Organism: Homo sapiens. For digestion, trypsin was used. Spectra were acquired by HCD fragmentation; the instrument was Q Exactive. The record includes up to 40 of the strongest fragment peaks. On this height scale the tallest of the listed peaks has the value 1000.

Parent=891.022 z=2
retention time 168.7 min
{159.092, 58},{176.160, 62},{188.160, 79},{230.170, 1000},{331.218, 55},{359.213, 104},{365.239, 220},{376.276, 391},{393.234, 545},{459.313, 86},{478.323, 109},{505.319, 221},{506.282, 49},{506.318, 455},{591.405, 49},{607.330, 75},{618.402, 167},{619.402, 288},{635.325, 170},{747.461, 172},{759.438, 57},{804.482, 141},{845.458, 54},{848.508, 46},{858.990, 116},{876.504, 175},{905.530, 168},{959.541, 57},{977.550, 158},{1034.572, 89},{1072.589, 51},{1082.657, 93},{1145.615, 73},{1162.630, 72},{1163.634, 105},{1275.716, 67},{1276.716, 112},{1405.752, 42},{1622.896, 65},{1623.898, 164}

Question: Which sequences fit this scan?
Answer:
- [TMT6plex]-YLLQETWLEK[TMT6plex]	very likely

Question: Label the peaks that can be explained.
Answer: W immonium = 159.092, intact tag = 230.170, a1 = 365.239, y1 = 376.276, b1 = 393.234, a2 = 478.323, y2 = 505.319, b2 = 506.318, a3 = 591.405, y3 = 618.402, b3 = 619.402, b4 = 747.461, y4 = 804.482, a5 = 848.508, b5 = 876.504, y5 = 905.530, b6-H2O = 959.541, b6 = 977.550, y6 = 1034.572, b7-H2O = 1145.615, y7 = 1162.630, b7 = 1163.634, y8 = 1275.716, b8 = 1276.716, b9 = 1405.752

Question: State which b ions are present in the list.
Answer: b1, b2, b3, b4, b5, b6, b7, b8 and b9.

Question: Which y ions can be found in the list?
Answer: y1, y2, y3, y4, y5, y6, y7 and y8.

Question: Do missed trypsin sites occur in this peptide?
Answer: Zero missed sites.